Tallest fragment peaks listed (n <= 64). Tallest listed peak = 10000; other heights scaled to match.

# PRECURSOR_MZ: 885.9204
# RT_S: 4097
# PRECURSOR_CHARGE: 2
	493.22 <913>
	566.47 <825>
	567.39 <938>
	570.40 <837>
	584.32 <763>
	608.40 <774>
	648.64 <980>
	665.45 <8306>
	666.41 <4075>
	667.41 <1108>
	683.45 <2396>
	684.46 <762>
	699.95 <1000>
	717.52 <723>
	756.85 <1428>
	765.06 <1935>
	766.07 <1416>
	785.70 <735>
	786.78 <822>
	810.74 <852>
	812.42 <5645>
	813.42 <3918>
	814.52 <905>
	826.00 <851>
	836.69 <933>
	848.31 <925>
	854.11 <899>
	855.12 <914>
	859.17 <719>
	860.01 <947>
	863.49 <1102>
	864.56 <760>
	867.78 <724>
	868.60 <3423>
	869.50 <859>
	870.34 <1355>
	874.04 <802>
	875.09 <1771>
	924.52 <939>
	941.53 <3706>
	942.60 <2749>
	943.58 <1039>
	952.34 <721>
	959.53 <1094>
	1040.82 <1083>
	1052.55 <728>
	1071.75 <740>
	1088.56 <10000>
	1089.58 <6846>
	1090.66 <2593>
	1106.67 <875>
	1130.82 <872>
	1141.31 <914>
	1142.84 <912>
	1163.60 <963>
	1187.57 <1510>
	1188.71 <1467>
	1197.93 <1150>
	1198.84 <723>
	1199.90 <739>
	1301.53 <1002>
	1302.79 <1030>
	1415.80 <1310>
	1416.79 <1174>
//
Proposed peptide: EIINNVFEFGDM[Oxidation]QAK, secure
Chemical formula: C78H119N19O26S
Precursor mass error: -1.8 ppm
Intensity explained: 51%
Backbone bonds with an ion: 10 of 14
Measured neutral mass: 1769.826 Da
Order not fixed by the main ion series: E1-I2, M12-K15
Peak labels:
| m/z | ion |
|---|---|
| 493.22 | y4+ |
| 608.40 | y5+ +D |
| 812.42 | y7+ +FG |
| 941.53 | y8+ +E |
| 1088.56 | y9+ +F |
| 1187.57 | y10+ +V |
| 1301.53 | y11+ +N |
| 1415.80 | y12+ +N |
| 765.06 | y13++ +I |
| 584.32 | b5+ |
| 683.45 | b6+ +V |
| 959.53 | b8+ +FE |
| 1106.67 | b9+ +F |
| 1163.60 | b10+ +G |
| 567.39 | b5-NH3+ |
| 665.45 | y6+ or b6-H2O+ |
| 684.46 | b6+ M+1 |
| 942.60 | y8+ M+1 |
| 1089.58 | y9+ M+1 |
| 1416.79 | y12+ M+1 |

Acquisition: Sample species: Clostridioides difficile 050-P50-2011. Cleavage enzyme: trypsin. Instrument and fragmentation method: LTQ Orbitrap Elite, CID. Low-resolution MS/MS; allow 0.5 m/z on fragment masses.